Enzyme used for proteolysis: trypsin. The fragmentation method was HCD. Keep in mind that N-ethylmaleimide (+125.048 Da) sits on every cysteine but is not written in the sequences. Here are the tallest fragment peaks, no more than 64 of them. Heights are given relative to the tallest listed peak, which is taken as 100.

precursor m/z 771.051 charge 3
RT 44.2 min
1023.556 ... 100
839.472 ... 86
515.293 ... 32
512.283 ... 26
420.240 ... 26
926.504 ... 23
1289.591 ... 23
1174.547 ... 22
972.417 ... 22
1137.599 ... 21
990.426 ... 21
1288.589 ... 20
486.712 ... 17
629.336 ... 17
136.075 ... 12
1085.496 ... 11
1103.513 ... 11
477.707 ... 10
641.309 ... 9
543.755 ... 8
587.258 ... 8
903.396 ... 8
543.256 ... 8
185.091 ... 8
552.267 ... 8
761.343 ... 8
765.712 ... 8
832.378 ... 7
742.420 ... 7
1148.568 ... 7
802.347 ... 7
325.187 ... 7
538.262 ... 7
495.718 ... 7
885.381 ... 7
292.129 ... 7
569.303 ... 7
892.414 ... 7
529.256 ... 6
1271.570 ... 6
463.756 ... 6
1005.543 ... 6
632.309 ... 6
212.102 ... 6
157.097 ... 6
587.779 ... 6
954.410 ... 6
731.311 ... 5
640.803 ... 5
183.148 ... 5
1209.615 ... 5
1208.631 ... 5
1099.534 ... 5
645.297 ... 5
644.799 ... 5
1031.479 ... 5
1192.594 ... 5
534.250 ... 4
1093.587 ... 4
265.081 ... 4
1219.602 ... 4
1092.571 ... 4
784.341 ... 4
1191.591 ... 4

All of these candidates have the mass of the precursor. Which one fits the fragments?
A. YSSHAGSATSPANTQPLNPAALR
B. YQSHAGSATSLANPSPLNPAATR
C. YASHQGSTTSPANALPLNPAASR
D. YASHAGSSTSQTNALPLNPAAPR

B, peptide YQSHAGSATSLANPSPLNPAATR. Ion matches (b and y): 0 for A, 24 for B, 2 for C and 1 for D.

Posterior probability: 99%
Ions assigned: [(1023.56, "y10"), (839.47, "y8"), (515.29, "y5"), (512.28, "y10++"), (420.24, "y8++"), (926.50, "y9"), (1289.59, "b13 M+1"), (1174.55, "b12"), (972.42, "b10-H2O"), (1137.60, "y11"), (990.43, "b10"), (1288.59, "b13"), (486.71, "b10-H2O++"), (629.34, "y6"), (136.08, "immonium Y"), (1085.50, "b11-H2O"), (1103.51, "b11"), (543.76, "b11-H2O++ M+1"), (587.26, "b5"), (903.40, "b9"), (543.26, "b11-H2O++"), (185.09, "PS internal"), (742.42, "y7"), (802.35, "b8"), (325.19, "PLN internal"), (495.72, "b10++"), (885.38, "b9-H2O"), (292.13, "b2"), (569.30, "y11++"), (1271.57, "b13-NH3"), (463.76, "y9++"), (1005.54, "y10-H2O"), (212.10, "NP internal"), (157.10, "PS-CO internal"), (587.78, "b12++"), (731.31, "b7"), (1208.63, "y12"), (645.30, "b13++ M+1"), (644.80, "b13++"), (784.34, "b8-H2O")]